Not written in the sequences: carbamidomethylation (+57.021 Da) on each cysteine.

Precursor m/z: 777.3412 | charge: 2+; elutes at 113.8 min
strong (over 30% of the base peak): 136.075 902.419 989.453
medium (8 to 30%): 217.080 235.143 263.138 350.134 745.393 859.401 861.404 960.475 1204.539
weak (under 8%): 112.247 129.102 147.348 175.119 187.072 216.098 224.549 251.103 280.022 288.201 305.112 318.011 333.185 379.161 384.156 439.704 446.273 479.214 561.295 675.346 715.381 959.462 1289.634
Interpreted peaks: 175.119 y1, 333.185 y3, 446.273 y4, 561.295 y5, 902.419 y8, 989.453 y9, 1204.539 y11, 187.072 b2, 350.134 b3, 216.098 int(SQ), 251.103 int(YS), 379.161 int(YSQ), 136.075 immonium Y
Call: DAYSQSPDEDLASR
Confidence in the match: 99%
Mods: none | Theoretical neutral mass: 1552.6641 Da | Precursor mass error: +2.4 ppm | Bonds covered: 8 of 13 | From protein: Uncharacterized protein (TRIADDRAFT_24598, B3RUE9) | Stretches of unproven order: D1-A2, S4-Q5, P7-E9, A12-S13

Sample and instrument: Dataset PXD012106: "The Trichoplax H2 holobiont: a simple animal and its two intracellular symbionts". The sample material stems from Trichoplax sp. H2. Sample conditions: material: whole animals. Digest: trypsin. The instrument was Q Exactive, and the fragmentation method was HCD.